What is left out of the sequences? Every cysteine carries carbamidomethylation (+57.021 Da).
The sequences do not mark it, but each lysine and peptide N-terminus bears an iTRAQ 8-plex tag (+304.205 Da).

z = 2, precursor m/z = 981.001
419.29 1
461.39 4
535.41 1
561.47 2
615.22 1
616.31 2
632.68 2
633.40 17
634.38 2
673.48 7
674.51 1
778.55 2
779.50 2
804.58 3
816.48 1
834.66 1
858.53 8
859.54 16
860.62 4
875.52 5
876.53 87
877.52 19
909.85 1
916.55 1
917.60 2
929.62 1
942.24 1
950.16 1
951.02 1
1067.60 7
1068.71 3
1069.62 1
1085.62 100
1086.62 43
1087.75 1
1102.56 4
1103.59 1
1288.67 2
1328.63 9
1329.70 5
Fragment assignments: 859.54: y8 | 1085.62: y10 +PE | 461.39: b1 +R | 633.40: b3 +GD | 876.53: b6 +GAD | 1102.56: b8 +PE | 1288.67: b10 +GE | 1067.60: y10-H2O | 858.53: b6-H2O | 1328.63: y13 or b11-NH3 | 634.38: b3 iso1 | 860.62: y8 iso1 | 877.52: b6 iso1 | 1068.71: y10-H2O iso1 | 1086.62: y10 iso1 | 1103.59: b8 iso1
Possible sequences:
1. RGDGADPEGEGVTLQR (confidence 0.90)
Modified residues: only the fixed ones; Molecular formula: C73[13C]7H133N26[15N]O30; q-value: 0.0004; Precursor neutral mass: 1959.987 Da

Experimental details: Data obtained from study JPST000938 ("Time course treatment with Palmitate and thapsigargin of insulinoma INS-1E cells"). The origin of the sample is Rattus rattus. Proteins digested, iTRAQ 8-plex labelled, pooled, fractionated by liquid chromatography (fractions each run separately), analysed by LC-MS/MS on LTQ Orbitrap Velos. Sample conditions: material: INS-1E insulinoma cells; strain: INS-1E. Protease used: trypsin. The spectra come from LTQ Orbitrap Velos, and fragmentation was by CID. Fragment m/z values are accurate only to about 0.5.